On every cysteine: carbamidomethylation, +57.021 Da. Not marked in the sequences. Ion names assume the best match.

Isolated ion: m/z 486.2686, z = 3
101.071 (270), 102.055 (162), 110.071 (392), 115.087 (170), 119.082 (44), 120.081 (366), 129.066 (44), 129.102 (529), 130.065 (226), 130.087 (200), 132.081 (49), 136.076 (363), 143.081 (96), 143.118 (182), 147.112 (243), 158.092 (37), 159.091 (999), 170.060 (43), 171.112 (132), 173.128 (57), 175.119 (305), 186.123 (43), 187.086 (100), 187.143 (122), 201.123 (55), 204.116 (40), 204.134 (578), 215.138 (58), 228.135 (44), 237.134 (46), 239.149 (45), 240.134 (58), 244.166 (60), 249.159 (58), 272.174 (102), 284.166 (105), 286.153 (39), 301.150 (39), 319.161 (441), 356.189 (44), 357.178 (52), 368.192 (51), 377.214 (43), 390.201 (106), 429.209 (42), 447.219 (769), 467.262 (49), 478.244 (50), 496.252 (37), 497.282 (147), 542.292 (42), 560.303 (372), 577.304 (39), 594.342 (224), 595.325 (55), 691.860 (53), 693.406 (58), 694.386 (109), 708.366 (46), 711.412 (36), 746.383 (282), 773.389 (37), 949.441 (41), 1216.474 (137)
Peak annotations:
147.112,y1
204.134,y2
319.161,y3
390.201,y4
447.219,y5
560.303,y6
746.383,y7
711.412,b7
129.102,y1-H2O
130.087,y1-NH3
186.123,y2-H2O
301.150,y3-H2O
239.149,b2-H2O
240.134,b2-NH3
120.081,b2-H2O(2+)
368.192,b4-NH3
467.262,b5-NH3
595.325,b6-NH3
693.406,b7-H2O
694.386,b7-NH3
497.282,b9-NH3(2+)
101.071,a1
129.066,AG internal
143.118,LG-CO internal
171.112,LG internal
228.135,VQ internal
286.153,VW internal
357.178,LGAN(deam) internal
159.091,imm. W
Leading candidate: QKAGVQVWLGAN(deam)GK 0.99
PTMs: deamidation on N12 | Molecular formula: C65H105N19O19 | Theoretical neutral mass: 1455.7834 Da | Precursor mass error: +0.4 ppm | Bond coverage: 7 of 13 | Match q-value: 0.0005 | Taxon: Homo sapiens | Precursor neutral mass: 1455.784 Da | Residues the ladder does not order: Q1-V7

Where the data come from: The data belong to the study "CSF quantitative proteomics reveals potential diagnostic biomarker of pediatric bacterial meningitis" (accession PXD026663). The biological source of the sample is Homo sapiens. Proteolysis was carried out with trypsin. Acquired on Q Exactive. Fragment m/z values are singly charged equivalents where a charge could be assigned, and as recorded otherwise.